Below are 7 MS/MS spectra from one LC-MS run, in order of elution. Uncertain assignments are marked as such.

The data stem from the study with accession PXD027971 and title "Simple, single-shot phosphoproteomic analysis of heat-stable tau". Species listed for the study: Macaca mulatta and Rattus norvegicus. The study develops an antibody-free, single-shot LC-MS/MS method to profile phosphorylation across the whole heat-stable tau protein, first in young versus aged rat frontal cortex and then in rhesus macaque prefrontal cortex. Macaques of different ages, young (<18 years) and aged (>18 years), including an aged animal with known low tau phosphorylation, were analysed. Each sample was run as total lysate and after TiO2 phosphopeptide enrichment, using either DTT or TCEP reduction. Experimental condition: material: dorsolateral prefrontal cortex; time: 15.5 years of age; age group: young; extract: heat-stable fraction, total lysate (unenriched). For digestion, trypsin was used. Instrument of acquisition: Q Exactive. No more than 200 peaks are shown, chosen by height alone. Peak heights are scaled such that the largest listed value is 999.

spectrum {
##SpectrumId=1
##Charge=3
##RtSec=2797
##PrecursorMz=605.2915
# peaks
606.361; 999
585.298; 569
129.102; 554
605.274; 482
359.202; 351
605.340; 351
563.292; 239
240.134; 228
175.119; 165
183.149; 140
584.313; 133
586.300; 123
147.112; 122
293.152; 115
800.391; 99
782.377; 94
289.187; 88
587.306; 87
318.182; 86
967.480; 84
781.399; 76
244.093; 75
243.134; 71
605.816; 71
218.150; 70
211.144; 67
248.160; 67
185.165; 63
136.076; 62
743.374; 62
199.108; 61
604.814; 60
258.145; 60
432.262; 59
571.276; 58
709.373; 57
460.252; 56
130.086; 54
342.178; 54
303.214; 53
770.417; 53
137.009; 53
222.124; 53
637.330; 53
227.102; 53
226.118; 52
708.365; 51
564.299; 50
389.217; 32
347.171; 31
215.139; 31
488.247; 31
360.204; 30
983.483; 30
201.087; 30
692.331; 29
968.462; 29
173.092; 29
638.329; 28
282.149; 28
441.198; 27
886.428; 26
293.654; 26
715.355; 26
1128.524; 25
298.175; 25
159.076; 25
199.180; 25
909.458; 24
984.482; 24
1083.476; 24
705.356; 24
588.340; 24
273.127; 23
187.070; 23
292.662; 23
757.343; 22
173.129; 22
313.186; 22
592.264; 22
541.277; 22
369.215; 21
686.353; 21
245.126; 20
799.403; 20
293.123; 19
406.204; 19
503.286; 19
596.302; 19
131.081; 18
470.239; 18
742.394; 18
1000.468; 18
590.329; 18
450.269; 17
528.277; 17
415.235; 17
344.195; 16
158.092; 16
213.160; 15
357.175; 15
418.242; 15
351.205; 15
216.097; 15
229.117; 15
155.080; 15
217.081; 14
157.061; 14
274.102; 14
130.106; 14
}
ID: EKPLSASDGEGGTPQ(+0.98)PSR
Match confidence: 90%
Alternatives: -
Precursor error: +2.0 ppm
Explained intensity: 31%
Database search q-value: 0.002
Order not fixed by the main ion series: E1-K2, P3-E10, P16-S17
Assignments:
m/z 175.119: y1
m/z 359.202: y3
m/z 488.247: y4
m/z 585.298: y5
m/z 293.152: y5++
m/z 686.353: y6
m/z 743.374: y7
m/z 800.391: y8
m/z 258.145: b2
m/z 1128.524: b12
m/z 158.092: y1-NH3
m/z 245.126: y2-NH3
m/z 342.178: y3-NH3
m/z 470.239: y4-H2O
m/z 782.377: y8-H2O
m/z 968.462: y10-H2O
m/z 1083.476: y11-H2O
m/z 240.134: b2-H2O
m/z 450.269: b4-H2O
m/z 406.204: b8-NH3++
m/z 216.097: GGT internal
m/z 244.093: GEG internal
m/z 274.102: ASD internal
m/z 298.175: PLS internal
m/z 369.215: PLSA internal
m/z 571.276: PLSASD internal
m/z 293.654: y5++ isotope
m/z 360.204: y3 isotope
m/z 586.300: y5 isotope
m/z 587.306: y5 2nd isotope

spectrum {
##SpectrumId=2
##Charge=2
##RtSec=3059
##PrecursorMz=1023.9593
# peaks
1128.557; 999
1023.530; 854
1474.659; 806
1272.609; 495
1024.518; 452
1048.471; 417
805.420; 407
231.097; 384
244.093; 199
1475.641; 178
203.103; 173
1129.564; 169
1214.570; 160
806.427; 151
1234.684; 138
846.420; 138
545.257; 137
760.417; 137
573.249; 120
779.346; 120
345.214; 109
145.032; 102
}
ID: TEENVSDGSPNAGSVEQ(+0.98)TPK
Match confidence: 85%
Alternatives: -
Precursor error: +0.7 ppm
Explained intensity: 54%
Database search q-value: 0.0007
Organism: Macaca mulatta
Order not fixed by the main ion series: T1-E2, E3-V5, S6-D7, G8-S9, P10-A12, G13-Q17, T18-K20
Assignments:
m/z 345.214: y3
m/z 846.420: y8
m/z 1128.557: y11
m/z 1272.609: y13
m/z 1474.659: y15
m/z 231.097: b2
m/z 573.249: b5
m/z 203.103: a2
m/z 545.257: a5
m/z 244.093: EN internal
m/z 1129.564: y11 isotope

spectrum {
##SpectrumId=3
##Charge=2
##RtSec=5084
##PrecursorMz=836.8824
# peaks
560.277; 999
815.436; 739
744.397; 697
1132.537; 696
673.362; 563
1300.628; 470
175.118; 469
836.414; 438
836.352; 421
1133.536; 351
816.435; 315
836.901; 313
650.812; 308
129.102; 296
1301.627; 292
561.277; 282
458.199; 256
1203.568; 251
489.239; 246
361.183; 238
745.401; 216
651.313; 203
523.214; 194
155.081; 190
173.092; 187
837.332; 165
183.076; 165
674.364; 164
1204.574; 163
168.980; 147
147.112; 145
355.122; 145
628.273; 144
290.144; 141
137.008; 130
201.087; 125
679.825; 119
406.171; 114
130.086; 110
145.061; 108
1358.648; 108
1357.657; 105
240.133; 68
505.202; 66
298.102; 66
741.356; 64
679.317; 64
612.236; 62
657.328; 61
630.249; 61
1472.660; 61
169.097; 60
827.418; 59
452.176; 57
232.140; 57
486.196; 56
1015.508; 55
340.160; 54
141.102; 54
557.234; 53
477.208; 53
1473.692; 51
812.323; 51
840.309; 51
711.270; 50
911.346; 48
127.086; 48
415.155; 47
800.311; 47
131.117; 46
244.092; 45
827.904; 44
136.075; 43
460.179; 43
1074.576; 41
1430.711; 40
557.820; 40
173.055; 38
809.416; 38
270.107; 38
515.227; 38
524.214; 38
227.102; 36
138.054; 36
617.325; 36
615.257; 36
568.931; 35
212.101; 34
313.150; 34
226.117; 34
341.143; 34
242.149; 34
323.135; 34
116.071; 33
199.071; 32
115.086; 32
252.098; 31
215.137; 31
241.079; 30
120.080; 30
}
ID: EAN(-17.03)GPADGYAAIAQADR
Match confidence: 70%
Alternatives: -
Assignments:
m/z 175.118: y1
m/z 290.144: y2
m/z 361.183: y3
m/z 489.239: y4
m/z 560.277: y5
m/z 673.362: y6
m/z 744.397: y7
m/z 815.436: y8
m/z 1472.660: y15
m/z 201.087: b2
m/z 298.102: b3
m/z 355.122: b4
m/z 452.176: b5
m/z 523.214: b6
m/z 1132.537: y11-H2O
m/z 1203.568: y12-H2O
m/z 1300.628: y13-H2O
m/z 650.812: y13-H2O++
m/z 1357.657: y14-H2O
m/z 1358.648: y14-NH3
m/z 679.317: y14-H2O++
m/z 679.825: y14-NH3++
m/z 183.076: b2-H2O
m/z 505.202: b6-H2O
m/z 840.309: b9-H2O
m/z 911.346: b10-H2O
m/z 173.092: a2
m/z 270.107: a3
m/z 127.086: GP-CO internal
m/z 141.102: PA-CO internal
m/z 145.061: DG-CO internal
m/z 155.081: GP internal
m/z 169.097: PA internal
m/z 173.055: DG internal
m/z 226.117: GPA internal
m/z 244.092: ADG internal
m/z 252.098: N(-17.03)GP internal
m/z 323.135: AN(-17.03)GP internal
m/z 341.143: GPAD internal
m/z 136.075: Imm-Y
m/z 524.214: b6 isotope
m/z 561.277: y5 isotope
m/z 651.313: y13-H2O++ isotope
m/z 674.364: y6 isotope
m/z 745.401: y7 isotope
m/z 816.435: y8 isotope
m/z 1133.536: y11-H2O isotope
m/z 1204.574: y12-H2O isotope
m/z 1301.627: y13-H2O isotope

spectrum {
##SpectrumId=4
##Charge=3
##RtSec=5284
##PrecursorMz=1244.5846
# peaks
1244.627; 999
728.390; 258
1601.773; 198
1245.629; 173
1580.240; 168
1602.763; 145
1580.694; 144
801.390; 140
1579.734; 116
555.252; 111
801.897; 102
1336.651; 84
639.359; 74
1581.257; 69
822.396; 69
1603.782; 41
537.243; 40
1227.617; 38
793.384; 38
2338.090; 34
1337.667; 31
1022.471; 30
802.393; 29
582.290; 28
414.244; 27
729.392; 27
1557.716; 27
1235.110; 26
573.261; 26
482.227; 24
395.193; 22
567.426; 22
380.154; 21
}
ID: AGQGTSAPPEASPTAAPESSTSFPPAPTSGMSHPQPAAR as its M+1 isotope
Match confidence: 60%
Alternatives: -
Assignments:
m/z 414.244: y4
m/z 639.359: y6
m/z 1336.651: y13
m/z 1601.773: y16
m/z 801.390: y16++
m/z 1579.734: y32++
m/z 573.261: b7
m/z 555.252: b7-H2O
m/z 395.193: APPE internal
m/z 801.897: y16++ isotope
m/z 802.393: y16++ 2nd isotope
m/z 1580.240: y32++ isotope
m/z 1602.763: y16 isotope

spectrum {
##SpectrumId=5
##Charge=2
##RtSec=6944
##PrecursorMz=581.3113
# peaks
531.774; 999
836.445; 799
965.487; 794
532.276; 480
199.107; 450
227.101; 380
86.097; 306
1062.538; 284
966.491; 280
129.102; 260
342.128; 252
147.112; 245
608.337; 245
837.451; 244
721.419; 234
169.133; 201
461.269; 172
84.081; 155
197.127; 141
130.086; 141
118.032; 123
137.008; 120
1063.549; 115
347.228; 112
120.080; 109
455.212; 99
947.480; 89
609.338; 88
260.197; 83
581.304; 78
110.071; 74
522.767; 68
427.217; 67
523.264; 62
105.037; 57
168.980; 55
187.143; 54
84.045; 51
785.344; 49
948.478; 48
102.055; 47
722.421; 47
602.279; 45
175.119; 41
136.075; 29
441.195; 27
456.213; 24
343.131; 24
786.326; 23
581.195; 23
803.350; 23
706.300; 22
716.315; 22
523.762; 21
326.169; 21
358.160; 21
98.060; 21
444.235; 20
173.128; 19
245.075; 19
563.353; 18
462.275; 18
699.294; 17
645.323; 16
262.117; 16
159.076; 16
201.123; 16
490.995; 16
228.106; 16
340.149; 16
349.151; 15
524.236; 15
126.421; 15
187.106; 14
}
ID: VPEDLFNSLK
Match confidence: 75%
Alternatives: -
Assignments:
m/z 147.112: y1
m/z 260.197: y2
m/z 347.228: y3
m/z 461.269: y4
m/z 608.337: y5
m/z 721.419: y6
m/z 836.445: y7
m/z 965.487: y8
m/z 1062.538: y9
m/z 531.774: y9++
m/z 197.127: b2
m/z 326.169: b3
m/z 441.195: b4
m/z 129.102: y1-H2O
m/z 130.086: y1-NH3
m/z 947.480: y8-H2O
m/z 522.767: y9-H2O++
m/z 169.133: a2
m/z 581.304: parent++
m/z 173.128: SL-CO internal
m/z 199.107: PE-CO internal
m/z 201.123: SL internal
m/z 227.101: PE internal
m/z 245.075: ED internal
m/z 262.117: FN internal
m/z 340.149: EDL-H2O internal
m/z 342.128: PED internal
m/z 349.151: FNS internal
m/z 358.160: EDL internal
m/z 455.212: PEDL internal
m/z 602.279: PEDLF internal
m/z 84.045: Imm-E-H2O
m/z 84.081: Imm-K-NH3
m/z 86.097: Imm-L/I
m/z 102.055: Imm-E
m/z 120.080: Imm-F
m/z 228.106: PE internal isotope
m/z 343.131: PED internal isotope
m/z 456.213: PEDL internal isotope
m/z 462.275: y4 isotope
m/z 523.264: y9-H2O++ isotope
m/z 523.762: y9-H2O++ 2nd isotope
m/z 532.276: y9++ isotope
m/z 609.338: y5 isotope
m/z 722.421: y6 isotope
m/z 837.451: y7 isotope
m/z 948.478: y8-H2O isotope
m/z 966.491: y8 isotope
m/z 1063.549: y9 isotope

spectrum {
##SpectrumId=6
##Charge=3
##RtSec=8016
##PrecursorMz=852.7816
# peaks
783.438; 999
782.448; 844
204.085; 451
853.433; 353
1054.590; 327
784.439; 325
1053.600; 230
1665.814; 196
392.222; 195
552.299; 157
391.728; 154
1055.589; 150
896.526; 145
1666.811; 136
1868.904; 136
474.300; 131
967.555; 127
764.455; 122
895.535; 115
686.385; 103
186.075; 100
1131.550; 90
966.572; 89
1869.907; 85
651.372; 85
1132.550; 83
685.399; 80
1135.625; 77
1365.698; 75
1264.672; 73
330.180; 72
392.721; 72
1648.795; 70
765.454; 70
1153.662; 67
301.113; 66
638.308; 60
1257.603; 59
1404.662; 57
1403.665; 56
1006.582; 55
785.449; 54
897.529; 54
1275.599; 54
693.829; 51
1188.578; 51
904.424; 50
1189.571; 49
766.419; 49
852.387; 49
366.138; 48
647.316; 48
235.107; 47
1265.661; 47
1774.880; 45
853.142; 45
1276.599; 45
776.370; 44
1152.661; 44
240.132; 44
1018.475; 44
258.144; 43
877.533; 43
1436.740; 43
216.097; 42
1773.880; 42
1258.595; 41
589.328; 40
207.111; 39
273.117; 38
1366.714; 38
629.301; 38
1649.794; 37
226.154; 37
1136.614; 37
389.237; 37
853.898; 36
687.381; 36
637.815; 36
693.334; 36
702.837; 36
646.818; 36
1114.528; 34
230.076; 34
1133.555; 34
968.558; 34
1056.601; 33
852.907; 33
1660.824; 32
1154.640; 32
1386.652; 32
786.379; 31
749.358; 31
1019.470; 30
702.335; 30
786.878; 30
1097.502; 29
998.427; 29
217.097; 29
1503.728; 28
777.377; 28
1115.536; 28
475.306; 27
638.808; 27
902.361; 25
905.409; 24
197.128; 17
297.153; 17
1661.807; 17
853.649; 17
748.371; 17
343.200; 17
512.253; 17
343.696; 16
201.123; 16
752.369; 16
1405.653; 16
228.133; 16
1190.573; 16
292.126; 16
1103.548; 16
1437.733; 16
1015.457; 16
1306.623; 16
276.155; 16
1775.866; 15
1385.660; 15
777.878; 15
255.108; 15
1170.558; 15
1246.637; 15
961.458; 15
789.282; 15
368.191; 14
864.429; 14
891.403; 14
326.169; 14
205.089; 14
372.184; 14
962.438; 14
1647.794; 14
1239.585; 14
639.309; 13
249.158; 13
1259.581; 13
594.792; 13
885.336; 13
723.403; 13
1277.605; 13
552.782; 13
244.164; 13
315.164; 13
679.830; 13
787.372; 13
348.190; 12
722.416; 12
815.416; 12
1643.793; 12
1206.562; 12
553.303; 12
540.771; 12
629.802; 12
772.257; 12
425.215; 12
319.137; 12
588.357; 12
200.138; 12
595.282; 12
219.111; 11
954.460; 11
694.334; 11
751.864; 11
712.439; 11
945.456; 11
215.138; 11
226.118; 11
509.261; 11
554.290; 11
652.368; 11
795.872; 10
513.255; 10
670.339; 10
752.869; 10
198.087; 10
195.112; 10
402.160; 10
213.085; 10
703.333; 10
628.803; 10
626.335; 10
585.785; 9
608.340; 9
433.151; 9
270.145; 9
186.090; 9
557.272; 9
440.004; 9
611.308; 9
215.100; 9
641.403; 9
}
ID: FSLYQHQGGLGSQVSALPPN(+0.98)SLVR
Match confidence: 95%
Alternatives: -
Precursor error: +3.8 ppm
Explained intensity: 49%
Order not fixed by the main ion series: F1-S2, Y4-H6, S21-R24
Assignments:
m/z 474.300: y4
m/z 589.328: y5
m/z 686.385: y6
m/z 343.696: y6++
m/z 783.438: y7
m/z 392.222: y7++
m/z 896.526: y8
m/z 967.555: y9
m/z 1054.590: y10
m/z 1153.662: y11
m/z 235.107: b2
m/z 348.190: b3
m/z 776.370: b6
m/z 904.424: b7
m/z 961.458: b8
m/z 1018.475: b9
m/z 1131.550: b10
m/z 1188.578: b11
m/z 594.792: b11++
m/z 1275.599: b12
m/z 638.308: b12++
m/z 1403.665: b13
m/z 702.335: b13++
m/z 751.864: b14++
m/z 1660.824: b16
m/z 1773.880: b17
m/z 766.419: y7-NH3
m/z 1135.625: y11-H2O
m/z 1136.614: y11-NH3
m/z 1264.672: y12-NH3
m/z 217.097: b2-H2O
m/z 330.180: b3-H2O
m/z 1114.528: b10-NH3
m/z 557.272: b10-H2O++
m/z 1170.558: b11-H2O
m/z 585.785: b11-H2O++
m/z 1257.603: b12-H2O
m/z 629.301: b12-H2O++
m/z 1385.660: b13-H2O
m/z 1386.652: b13-NH3
m/z 693.334: b13-H2O++
m/z 693.829: b13-NH3++
m/z 786.379: b15-H2O++
m/z 1643.793: b16-NH3
m/z 207.111: a2
m/z 748.371: a6
m/z 195.112: PP internal
m/z 198.087: SQ-H2O internal
m/z 200.138: QV-CO internal
m/z 201.123: SL internal
m/z 213.085: PN(+0.98) internal
m/z 216.097: SQ internal
m/z 228.133: QV internal
m/z 240.132: LGS-H2O internal
m/z 255.108: GSQ-H2O internal
m/z 258.144: LGS internal
m/z 273.117: GSQ internal
m/z 292.126: YQ internal
m/z 297.153: SQV-H2O internal
m/z 315.164: SQV internal
m/z 372.184: GSQV internal
m/z 392.721: y7++ isotope
m/z 475.306: y4 isotope
m/z 629.802: b12-H2O++ isotope
m/z 638.808: b12++ isotope
m/z 639.309: b12++ 2nd isotope
m/z 694.334: b13-NH3++ isotope
m/z 702.837: b13++ isotope
m/z 703.333: b13++ 2nd isotope
m/z 752.369: b14++ isotope
m/z 752.869: b14++ 2nd isotope
m/z 777.377: b6 isotope
m/z 784.439: y7 isotope
m/z 785.449: y7 2nd isotope
m/z 786.878: b15-H2O++ isotope
m/z 897.529: y8 isotope
m/z 968.558: y9 isotope
m/z 1019.470: b9 isotope
m/z 1055.589: y10 isotope
m/z 1056.601: y10 2nd isotope
m/z 1115.536: b10-NH3 isotope
m/z 1132.550: b10 isotope
m/z 1133.555: b10 2nd isotope
m/z 1189.571: b11 isotope
m/z 1190.573: b11 2nd isotope
m/z 1276.599: b12 isotope
m/z 1277.605: b12 2nd isotope
m/z 1404.662: b13 isotope
m/z 1774.880: b17 isotope

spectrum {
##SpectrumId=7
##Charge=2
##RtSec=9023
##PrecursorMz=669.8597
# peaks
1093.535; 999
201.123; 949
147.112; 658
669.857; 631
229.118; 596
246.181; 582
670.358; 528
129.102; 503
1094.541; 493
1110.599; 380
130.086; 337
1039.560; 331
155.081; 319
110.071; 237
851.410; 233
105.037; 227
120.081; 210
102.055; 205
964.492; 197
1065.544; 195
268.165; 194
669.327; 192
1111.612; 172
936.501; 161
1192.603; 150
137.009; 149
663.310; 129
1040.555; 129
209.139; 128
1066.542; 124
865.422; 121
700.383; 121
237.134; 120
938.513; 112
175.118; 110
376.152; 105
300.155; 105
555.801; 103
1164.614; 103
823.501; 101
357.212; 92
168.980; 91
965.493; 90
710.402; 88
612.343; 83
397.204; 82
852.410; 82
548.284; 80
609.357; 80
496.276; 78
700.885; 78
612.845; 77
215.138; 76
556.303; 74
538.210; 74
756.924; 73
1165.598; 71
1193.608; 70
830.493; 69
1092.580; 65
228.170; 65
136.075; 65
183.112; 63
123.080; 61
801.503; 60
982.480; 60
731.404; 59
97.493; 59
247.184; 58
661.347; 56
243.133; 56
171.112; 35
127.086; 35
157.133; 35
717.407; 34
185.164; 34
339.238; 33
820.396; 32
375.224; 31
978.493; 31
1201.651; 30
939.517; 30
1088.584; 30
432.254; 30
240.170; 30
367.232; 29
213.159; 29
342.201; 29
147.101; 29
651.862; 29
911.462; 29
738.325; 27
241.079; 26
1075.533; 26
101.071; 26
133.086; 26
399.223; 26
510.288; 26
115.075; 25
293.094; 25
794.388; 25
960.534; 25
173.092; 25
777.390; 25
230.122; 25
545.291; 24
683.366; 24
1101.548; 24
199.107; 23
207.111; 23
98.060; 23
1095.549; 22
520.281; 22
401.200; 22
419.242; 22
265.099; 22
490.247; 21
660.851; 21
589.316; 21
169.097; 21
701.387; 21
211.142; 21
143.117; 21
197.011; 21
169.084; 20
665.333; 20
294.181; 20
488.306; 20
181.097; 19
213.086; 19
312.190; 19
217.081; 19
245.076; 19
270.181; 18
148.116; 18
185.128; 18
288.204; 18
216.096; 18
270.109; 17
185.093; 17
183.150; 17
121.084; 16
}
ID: DLATDLSLIEVK and a sodium ion in place of a proton (+21.982 Da), position not fixed by the fragments
Match confidence: 90%
Alternatives: -
Assignments:
m/z 147.112: y1
m/z 246.181: y2
m/z 375.224: y3
m/z 488.306: y4
m/z 801.503: y7
m/z 938.513: y8
m/z 1039.560: y9
m/z 520.281: y9++
m/z 1110.599: y10
m/z 555.801: y10++
m/z 612.343: y11++
m/z 229.118: b2
m/z 300.155: b3
m/z 401.200: b4
m/z 538.210: b5
m/z 738.325: b7
m/z 851.410: b8
m/z 964.492: b9
m/z 1093.535: b10
m/z 1192.603: b11
m/z 129.102: y1-H2O
m/z 130.086: y1-NH3
m/z 228.170: y2-H2O
m/z 357.212: y3-H2O
m/z 1092.580: y10-H2O
m/z 1075.533: b10-H2O
m/z 201.123: a2
m/z 936.501: a9
m/z 1065.544: a10
m/z 1164.614: a11
m/z 660.851: parent-H2O++
m/z 661.347: parent-NH3++
m/z 669.857: parent++
m/z 155.081: AT-H2O internal
m/z 157.133: LA-CO internal
m/z 173.092: AT internal
m/z 185.128: LA internal
m/z 215.138: IE-CO internal
m/z 243.133: IE internal
m/z 342.201: IEV internal
m/z 102.055: Imm-E
m/z 148.116: y1 isotope
m/z 230.122: b2 isotope
m/z 247.184: y2 isotope
m/z 556.303: y10++ isotope
m/z 612.845: y11++ isotope
m/z 670.358: parent++ isotope
m/z 852.410: b8 isotope
m/z 939.517: y8 isotope
m/z 965.493: b9 isotope
m/z 1040.555: y9 isotope
m/z 1066.542: a10 isotope
m/z 1094.541: b10 isotope
m/z 1095.549: b10 2nd isotope
m/z 1111.612: y10 isotope
m/z 1193.608: b11 isotope